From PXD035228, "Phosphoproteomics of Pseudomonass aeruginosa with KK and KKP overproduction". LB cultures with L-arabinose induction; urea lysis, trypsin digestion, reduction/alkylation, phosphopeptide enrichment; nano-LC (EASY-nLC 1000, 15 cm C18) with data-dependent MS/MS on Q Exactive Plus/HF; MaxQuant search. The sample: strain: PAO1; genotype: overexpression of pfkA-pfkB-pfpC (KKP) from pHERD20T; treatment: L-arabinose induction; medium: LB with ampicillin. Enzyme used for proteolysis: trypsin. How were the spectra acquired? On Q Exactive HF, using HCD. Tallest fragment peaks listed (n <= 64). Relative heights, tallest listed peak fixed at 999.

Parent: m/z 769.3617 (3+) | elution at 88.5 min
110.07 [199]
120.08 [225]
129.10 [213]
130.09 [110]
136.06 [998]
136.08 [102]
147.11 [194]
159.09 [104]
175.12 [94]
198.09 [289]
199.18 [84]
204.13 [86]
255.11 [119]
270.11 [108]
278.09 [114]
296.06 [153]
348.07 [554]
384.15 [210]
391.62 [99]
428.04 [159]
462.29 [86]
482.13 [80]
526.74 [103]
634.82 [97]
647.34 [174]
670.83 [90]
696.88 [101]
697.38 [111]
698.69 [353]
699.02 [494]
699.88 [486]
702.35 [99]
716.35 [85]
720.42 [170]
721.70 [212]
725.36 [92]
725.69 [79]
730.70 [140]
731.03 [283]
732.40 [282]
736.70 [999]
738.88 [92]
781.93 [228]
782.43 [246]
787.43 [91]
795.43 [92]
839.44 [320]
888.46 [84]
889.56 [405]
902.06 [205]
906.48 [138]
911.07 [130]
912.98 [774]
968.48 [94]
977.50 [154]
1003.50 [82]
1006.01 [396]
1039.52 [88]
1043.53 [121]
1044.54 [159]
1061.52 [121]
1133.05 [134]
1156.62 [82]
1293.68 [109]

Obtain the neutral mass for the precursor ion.
2305.063 Da [(m/z − 1.00728) × 3].

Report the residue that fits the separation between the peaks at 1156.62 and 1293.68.
Observed 137.06, residue mass 137.06, matched to histidine (H).

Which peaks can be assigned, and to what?
precursor-H3PO4+++ = 736.70; y16++ = 912.98; y18++ = 1006.01; y15++ = 839.44; b2-H3PO4+ = 198.09; y13++ = 732.40; y14++ isotope = 782.43; y14++ = 781.93; Imm-F = 120.08; y1-H2O+ = 129.10; b4-H3PO4+ = 384.15; Imm-H = 110.07; y1+ = 147.11; y11++ = 647.34; y17++ = 977.50; b2+ = 296.06; y8+ = 906.48; y9+ = 1043.53; b3-H3PO4+ = 255.11; y12++ isotope = 697.38; y1-NH3+ = 130.09; y11+ = 1293.68; b10-H3PO4++ = 526.74; y12++ = 696.88; y17-H2O++ = 968.48; y7-H2O+ = 787.43; y4+ = 462.29; y8-H2O+ = 888.46; y10+ = 1156.62; b4+ = 482.13

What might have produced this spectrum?
NT[Phospho]GEFDVAVHLHTDVETTLK
Posterior probability: 99%
Runners-up: -

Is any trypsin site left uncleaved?
Count: 0.